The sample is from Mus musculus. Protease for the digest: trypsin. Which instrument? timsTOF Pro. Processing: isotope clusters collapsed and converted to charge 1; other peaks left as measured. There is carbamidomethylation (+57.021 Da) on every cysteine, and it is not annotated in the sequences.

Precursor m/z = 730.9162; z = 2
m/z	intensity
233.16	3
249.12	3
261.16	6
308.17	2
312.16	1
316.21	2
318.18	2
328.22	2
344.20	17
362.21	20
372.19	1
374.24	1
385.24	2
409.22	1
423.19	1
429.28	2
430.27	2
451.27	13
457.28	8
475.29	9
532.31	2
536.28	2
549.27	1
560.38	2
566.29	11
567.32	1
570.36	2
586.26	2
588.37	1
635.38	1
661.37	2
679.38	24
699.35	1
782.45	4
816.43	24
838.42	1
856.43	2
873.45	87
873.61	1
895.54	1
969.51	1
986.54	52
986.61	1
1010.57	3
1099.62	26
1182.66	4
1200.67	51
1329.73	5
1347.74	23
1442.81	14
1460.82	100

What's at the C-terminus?
It is arginine (R).

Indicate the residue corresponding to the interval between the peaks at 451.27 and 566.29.
Taking the difference yields 115.02, in agreement with aspartate (D), residue mass 115.03.

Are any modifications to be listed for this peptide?
No, none.

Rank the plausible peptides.
LFTLLGHLDYIR, probability 0.99

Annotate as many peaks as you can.
mz,ion
233.16,a2
249.12,int. FT
261.16,b2
308.17,int. LGH
328.22,int. TLL
344.20,b3-H2O
362.21,b3
385.24,int. TLLG
451.27,y3
457.28,b4-H2O
475.29,b4
549.27,y4-NH3
560.38,a5
566.29,y4
570.36,b5-H2O
588.37,b5
661.37,y5-H2O
679.38,y5
782.45,b7
816.43,y6
856.43,y7-NH3
873.45,y7
895.54,b8
969.51,y8-NH3
986.54,y8
1010.57,b9
1099.62,y9
1182.66,y10-H2O
1200.67,y10
1329.73,y11-H2O
1347.74,y11
1460.82,prec

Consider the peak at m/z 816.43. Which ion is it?
The peak at m/z 816.43 comes from y6, that is, the last 6 residues (HLDYIR), charge 1+.

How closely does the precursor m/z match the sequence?
The calculated m/z equals 730.9166; accordingly, the error equals -0.6 ppm.

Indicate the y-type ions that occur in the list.
y3, y4, y5, y6, y7, y8, y9, y10 and y11.